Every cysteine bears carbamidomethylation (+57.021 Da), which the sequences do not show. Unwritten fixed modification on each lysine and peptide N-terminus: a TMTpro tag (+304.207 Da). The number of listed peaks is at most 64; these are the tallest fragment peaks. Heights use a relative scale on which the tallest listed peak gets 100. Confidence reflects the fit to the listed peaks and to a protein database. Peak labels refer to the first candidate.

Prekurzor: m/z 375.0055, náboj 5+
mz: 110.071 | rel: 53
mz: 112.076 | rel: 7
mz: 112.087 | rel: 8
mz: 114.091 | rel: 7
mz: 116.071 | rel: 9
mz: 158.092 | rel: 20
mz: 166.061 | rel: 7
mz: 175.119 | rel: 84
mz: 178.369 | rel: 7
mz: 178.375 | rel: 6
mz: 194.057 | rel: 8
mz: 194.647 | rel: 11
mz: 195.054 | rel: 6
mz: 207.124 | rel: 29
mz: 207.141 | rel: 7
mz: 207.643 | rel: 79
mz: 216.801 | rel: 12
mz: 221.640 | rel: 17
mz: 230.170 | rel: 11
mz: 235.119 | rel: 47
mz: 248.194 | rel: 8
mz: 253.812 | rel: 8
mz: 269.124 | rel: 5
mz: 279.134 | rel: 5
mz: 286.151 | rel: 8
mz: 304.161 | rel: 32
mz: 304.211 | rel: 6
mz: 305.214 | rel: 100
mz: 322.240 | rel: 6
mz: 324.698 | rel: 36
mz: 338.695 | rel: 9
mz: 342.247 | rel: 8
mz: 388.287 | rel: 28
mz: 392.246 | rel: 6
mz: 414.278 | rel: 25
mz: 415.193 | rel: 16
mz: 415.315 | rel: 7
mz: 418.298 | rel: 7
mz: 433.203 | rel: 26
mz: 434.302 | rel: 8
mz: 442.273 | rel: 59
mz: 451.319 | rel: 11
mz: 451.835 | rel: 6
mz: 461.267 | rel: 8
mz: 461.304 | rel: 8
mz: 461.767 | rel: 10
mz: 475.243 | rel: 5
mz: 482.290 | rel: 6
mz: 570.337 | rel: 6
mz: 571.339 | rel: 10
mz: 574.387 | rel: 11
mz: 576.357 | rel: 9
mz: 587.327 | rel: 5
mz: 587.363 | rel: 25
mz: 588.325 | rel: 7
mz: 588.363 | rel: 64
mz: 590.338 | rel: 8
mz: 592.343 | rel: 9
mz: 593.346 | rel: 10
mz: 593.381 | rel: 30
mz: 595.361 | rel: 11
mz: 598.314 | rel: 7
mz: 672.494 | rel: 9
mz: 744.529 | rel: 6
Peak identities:
175.119,y1
304.161,y2
433.203,y3
461.767,y5²⁺
598.314,y8²⁺
442.273,b1
221.640,b1²⁺
338.695,b3²⁺
475.243,b6²⁺
158.092,y1-NH3
286.151,y2-H2O
415.193,y3-H2O
414.278,a1
110.071,immonium H
112.087,immonium R-NH3
305.214,tag ion
Likeliest peptide: HPHTGDGKEER [99%]
Modifications: only the fixed ones
Theoretical neutral mass: 1869.9943 Da
Mass error: -1.7 ppm
Intensity explained: 42%
Protein: Death-associated protein 1 (Dap, Q91XC8)
Organism: Mus musculus
Measured neutral mass: 1869.991 Da
Order not shown by the fragments: P2-H3, T4-D6, G7-K8

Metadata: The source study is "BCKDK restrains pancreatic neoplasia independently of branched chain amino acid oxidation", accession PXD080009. The sample was obtained from Mus musculus. Sample details: material: pancreas tissue; extract: phosphopeptide enrichment (Fe-NTA). Protease used: trypsin. Instrument used: Orbitrap Fusion Lumos. Fragmentation used: HCD.